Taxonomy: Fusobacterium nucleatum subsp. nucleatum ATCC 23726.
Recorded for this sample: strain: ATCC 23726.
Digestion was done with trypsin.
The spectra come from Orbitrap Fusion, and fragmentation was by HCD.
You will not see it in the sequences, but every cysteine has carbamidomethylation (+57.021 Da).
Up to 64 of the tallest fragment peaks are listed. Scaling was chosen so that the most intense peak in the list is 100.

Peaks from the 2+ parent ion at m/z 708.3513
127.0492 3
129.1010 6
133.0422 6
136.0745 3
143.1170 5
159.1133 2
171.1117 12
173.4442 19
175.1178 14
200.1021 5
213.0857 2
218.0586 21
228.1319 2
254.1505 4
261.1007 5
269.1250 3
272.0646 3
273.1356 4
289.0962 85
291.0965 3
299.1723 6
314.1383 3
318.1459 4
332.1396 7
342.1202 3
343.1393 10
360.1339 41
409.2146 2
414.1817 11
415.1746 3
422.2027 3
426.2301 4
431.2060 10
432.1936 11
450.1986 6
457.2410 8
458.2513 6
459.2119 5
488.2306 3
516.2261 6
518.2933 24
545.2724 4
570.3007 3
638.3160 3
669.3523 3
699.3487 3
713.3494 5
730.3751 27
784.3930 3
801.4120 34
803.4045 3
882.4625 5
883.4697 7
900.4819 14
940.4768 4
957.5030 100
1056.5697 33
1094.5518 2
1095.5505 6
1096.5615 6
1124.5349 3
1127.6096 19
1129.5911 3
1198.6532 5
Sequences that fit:
1) CGAAVGVAPDTIER, 0.99
Elemental formula: C58H98N18O21S | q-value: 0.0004 | Protein's organism: Fusobacterium nucleatum | Precursor neutral mass: 1414.688 Da | Residues whose order the peaks leave open: C1-G2, P9-D10, T11-E13
Assignments:
  957.5030 y9
  289.0962 b3
  360.1339 b4
  801.4120 y7
  1056.5697 y10
  730.3751 y6
  518.2933 y4
  218.0586 b2
  1127.6096 y11
  175.1178 y1
  900.4819 y8
  171.1117 int. AV
  332.1396 a4
  299.1723 int. GAAV
  516.2261 b6
  133.0422 a1
  143.1170 int. AV-CO
  459.2119 int. DTIE
  713.3494 y6-NH3
  261.1007 a3
  882.4625 y8-H2O
  200.1021 int. GAA
  1198.6532 y12
  940.4768 y9-NH3
  784.3930 y7-NH3
  488.2306 a6
  342.1202 b4-H2O
  699.3487 p-H2O^2
  213.0857 int. PD